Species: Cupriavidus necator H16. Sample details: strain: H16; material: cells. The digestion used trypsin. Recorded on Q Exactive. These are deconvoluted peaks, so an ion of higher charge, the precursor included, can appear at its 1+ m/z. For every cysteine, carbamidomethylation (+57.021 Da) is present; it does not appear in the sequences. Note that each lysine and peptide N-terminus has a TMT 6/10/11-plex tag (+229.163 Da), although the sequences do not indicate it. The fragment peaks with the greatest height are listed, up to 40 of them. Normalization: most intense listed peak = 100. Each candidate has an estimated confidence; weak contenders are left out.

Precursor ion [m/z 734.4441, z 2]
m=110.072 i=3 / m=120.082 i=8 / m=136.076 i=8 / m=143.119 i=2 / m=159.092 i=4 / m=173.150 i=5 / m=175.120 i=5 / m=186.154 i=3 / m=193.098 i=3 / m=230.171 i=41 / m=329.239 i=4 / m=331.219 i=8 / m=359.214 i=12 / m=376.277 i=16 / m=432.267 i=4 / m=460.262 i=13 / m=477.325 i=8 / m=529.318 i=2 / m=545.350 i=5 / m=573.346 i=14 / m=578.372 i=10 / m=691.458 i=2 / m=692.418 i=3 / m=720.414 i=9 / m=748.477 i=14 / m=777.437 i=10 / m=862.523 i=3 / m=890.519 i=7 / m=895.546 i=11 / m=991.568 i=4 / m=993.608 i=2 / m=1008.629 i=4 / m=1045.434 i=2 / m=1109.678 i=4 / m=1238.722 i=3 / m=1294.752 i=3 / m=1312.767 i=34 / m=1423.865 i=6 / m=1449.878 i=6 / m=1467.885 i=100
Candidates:
- ETLFGLTTK: 0.99
Modified residues: only the fixed ones
Elemental formula: C62[13C]8H116N12[15N]2O19
Matched intensity: 77%
Backbone bonds with an ion: 8 of 8
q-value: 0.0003
Protein's organism: Cupriavidus necator
Neutral mass: 1466.874 Da
Order taken from the database: none
Interpreted peaks:
* 120.08 = F immonium
* 230.17 = intact tag
* 331.22 = a1
* 359.21 = b1
* 376.28 = y1
* 432.27 = a2
* 460.26 = b2
* 477.33 = y2
* 545.35 = a3
* 573.35 = b3
* 578.37 = y3
* 691.46 = y4
* 692.42 = a4
* 720.41 = b4
* 748.48 = y5
* 777.44 = b5
* 862.52 = a6
* 890.52 = b6
* 895.55 = y6
* 991.57 = b7
* 1008.63 = y7
* 1109.68 = y8
* 1467.89 = prec